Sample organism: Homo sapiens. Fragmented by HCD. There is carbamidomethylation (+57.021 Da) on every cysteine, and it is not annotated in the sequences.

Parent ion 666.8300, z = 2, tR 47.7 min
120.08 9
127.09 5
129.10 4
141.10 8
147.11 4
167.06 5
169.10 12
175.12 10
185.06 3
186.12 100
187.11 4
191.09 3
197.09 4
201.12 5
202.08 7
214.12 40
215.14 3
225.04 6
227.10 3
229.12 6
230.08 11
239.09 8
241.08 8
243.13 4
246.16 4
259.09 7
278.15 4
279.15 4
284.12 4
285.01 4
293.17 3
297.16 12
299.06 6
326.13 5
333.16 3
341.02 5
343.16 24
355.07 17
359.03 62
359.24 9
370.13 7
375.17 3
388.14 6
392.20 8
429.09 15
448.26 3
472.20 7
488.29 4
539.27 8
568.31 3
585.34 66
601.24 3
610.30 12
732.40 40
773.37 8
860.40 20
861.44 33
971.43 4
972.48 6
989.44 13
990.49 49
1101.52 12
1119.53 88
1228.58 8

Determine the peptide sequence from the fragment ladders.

In neutral form, the 2+ precursor at m/z 666.8300 has a mass of 1331.645 Da.

Series: y; read from: C-terminus; start: water plus a proton (19.018):
y1 175.12: +156.10 = R
y2 246.16: +71.04 = A
y3 359.24: +113.08 = L/I
y4 488.29: +129.05 = E
y5 585.34: +97.05 = P
y6 732.40: +147.06 = F
y7 861.44: +129.04 = E
y8 990.49: +129.05 = E
y9 1119.53: +129.04 = E
Beyond the last y ion, up to the whole peptide (MH+): 213.12 = a gap that could be G + R, or N + V

b series, read from the N-terminus, beginning at a proton (1.007):
b2 214.12: +213.11 = a gap that could be G + R, or N + V
b3 343.16: +129.04 = E
b4 472.20: +129.04 = E
b5 601.24: +129.04 = E

Together the steps give <213.11>EEEFPELAR, with each open stretch written as its mass. I and L are not distinguished.

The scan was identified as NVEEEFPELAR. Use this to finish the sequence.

The gap of 213.11 is NV, calculated 213.111.
Whole peptide: calculated 1331.636 Da, measured 1331.645.

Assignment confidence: 99%
Matched peaks: 175.12 (y(1)), 246.16 (y(2)), 359.24 (y(3)), 488.29 (y(4)), 585.34 (y(5)), 293.17 (y(5)^2), 732.40 (y(6)), 861.44 (y(7)), 990.49 (y(8)), 1119.53 (y(9)), 214.12 (b(2)), 343.16 (b(3)), 472.20 (b(4)), 601.24 (b(5)), 568.31 (y(5)-17), 972.48 (y(8)-18), 1101.52 (y(9)-18), 197.09 (b(2)-17), 326.13 (b(3)-17), 186.12 (a(2)), 201.12 (int. VE-28), 215.14 (int. EL-28), 227.10 (int. PE), 229.12 (int. VE), 241.08 (int. EE-18), 243.13 (int. EL), 259.09 (int. EE), 370.13 (int. EEE-18), 388.14 (int. EEE), 120.08 (Imm-F)